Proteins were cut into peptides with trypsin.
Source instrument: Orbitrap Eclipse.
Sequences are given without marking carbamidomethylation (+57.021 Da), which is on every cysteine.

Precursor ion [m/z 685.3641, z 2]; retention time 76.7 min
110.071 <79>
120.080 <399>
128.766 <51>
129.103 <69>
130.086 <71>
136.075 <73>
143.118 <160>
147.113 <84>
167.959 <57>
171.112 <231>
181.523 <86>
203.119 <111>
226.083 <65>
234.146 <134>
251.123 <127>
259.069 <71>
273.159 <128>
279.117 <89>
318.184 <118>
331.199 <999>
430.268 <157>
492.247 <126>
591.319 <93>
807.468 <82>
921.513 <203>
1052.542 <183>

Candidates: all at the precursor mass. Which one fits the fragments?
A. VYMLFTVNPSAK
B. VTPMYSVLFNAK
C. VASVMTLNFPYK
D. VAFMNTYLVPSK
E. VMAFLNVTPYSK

Option D, VAFMNTYLVPSK. b and y ions matched to peaks: 1 for A, 1 for B, 2 for C, 9 for D and 3 for E.

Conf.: 99%
Ions assigned: y1 at 147.11, y2 at 234.15, y3 at 331.20, y4 at 430.27, y7 at 807.47, y8 at 921.51, y9 at 1052.54, b2 at 171.11, b3 at 318.18, y1-H2O at 129.10, y1-NH3 at 130.09, a2 at 143.12, int(FM-CO) at 251.12, int(FM) at 279.12, int(NTYL) at 492.25, immonium F at 120.08, immonium Y at 136.08